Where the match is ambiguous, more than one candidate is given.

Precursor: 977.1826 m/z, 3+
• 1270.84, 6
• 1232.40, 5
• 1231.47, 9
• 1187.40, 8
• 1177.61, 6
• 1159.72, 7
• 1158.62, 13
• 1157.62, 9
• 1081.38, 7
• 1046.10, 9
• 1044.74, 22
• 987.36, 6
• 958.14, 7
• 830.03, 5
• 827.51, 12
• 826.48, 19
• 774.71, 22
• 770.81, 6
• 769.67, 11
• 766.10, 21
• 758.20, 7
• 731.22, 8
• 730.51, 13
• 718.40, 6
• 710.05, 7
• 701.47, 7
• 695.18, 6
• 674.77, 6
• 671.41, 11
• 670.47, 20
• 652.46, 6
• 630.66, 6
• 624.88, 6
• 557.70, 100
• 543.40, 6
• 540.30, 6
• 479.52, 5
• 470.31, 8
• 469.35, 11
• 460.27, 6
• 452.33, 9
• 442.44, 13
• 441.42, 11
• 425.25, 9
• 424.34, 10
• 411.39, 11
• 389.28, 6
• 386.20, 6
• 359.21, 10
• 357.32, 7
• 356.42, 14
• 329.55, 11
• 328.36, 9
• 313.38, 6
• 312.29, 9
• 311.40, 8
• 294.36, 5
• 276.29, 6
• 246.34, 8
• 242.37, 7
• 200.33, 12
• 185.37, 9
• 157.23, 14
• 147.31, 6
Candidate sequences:
1. ALGNIC(cam)YDSHSLQAQLISMGVIPTLVK as its M+1 isotope (favoured, 70%)
2. ALGN(deam)IC(cam)YDSHSLQAQLISMGVIPTLVK (outside chance, 5%)
3. ALGNIC(cam)YDSHSLQAQ(deam)LISMGVIPTLVK (outside chance, 5%)
Protein match: Rap1 GTPase-GDP dissociation stimulator 1 (Q8BKH0); Protein's organism: Mus musculus; Observed mass: 2928.526 Da (M+1 peak)
Peak assignments under the best match: 147.31 -> y(1), 157.23 -> a(2), 185.37 -> b(2), 242.37 -> b(3), 246.34 -> y(2), 328.36 -> a(4), 356.42 -> b(4), 359.21 -> y(3), 441.42 -> a(5), 442.44 -> y(4)-H2O, 452.33 -> b(5)-NH3, 460.27 -> y(4), 469.35 -> b(5), 479.52 -> y(9)++, 557.70 -> y(5), 652.46 -> y(6)-H2O, 670.47 -> y(6), 671.41 -> y(6) isotope, 730.51 -> b(13)++, 766.10 -> b(14)++, 769.67 -> y(7), 770.81 -> y(7) isotope, 826.48 -> y(8), 827.51 -> y(8) isotope, 830.03 -> b(15)++, 1044.74 -> y(10), 1157.62 -> y(11), 1270.84 -> y(12)

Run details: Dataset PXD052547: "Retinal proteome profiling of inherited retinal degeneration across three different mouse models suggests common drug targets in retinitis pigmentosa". The sample was obtained from Mus musculus. Experimental condition: material: retina; genotype: RhoP23H/WT heterozygous; health: retinitis pigmentosa model (autosomal dominant). The digestion used trypsin. Instrument used: Orbitrap Fusion Lumos. Fragmentation used: HCD. MS2 resolution: low (0.5 m/z tolerance).